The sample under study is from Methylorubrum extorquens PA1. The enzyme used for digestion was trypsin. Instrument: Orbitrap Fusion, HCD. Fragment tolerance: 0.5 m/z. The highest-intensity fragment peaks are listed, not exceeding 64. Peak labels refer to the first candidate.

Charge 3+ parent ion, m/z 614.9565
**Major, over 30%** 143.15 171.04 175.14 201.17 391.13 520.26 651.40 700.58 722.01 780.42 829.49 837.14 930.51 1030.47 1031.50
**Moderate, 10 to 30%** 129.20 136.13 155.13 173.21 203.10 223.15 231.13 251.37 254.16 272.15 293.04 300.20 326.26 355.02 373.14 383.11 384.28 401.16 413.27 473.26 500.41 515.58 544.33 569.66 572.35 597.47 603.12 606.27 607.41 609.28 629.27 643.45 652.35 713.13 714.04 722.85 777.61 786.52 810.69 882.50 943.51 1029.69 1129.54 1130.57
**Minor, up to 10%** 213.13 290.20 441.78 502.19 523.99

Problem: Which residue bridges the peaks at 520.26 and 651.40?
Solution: Difference 131.14, in line with methionine (M) (residue mass 131.04).

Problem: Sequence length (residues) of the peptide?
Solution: 16 residues long.

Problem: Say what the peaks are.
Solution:
* 175.14 = y1 +R
* 290.20 = y2 +D
* 391.13 = y3 +T
* 520.26 = y4 +E
* 651.40 = y5 +M
* 326.26 = y5²⁺
* 780.42 = y6 +E
* 943.51 = y7 +Y
* 1030.47 = y8 +S
* 1129.54 = y9 +V
* 629.27 = y10²⁺ +K
* 722.01 = y12²⁺ +GQ
* 786.52 = y13²⁺ +E
* 837.14 = y14²⁺ +T
* 171.04 = b2 +GL
* 272.15 = b3 +T
* 401.16 = b4 +E
* 201.17 = b4²⁺
* 254.16 = b3-H2O
* 882.50 = b9-H2O
* 441.78 = b9-H2O²⁺
* 143.15 = a2
* 777.61 = b14²⁺ or y13-H2O²⁺
* 609.28 = parent-H2O³⁺
* 136.13 = imm. Y
* 652.35 = y5+i
* 1031.50 = y8+i
* 1130.57 = y9+i

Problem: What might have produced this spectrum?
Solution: GLTEGQKVSYEMETDR
Match confidence: 99%

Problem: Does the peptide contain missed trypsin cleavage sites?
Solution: Cleavage did not occur after K7; the total is 1.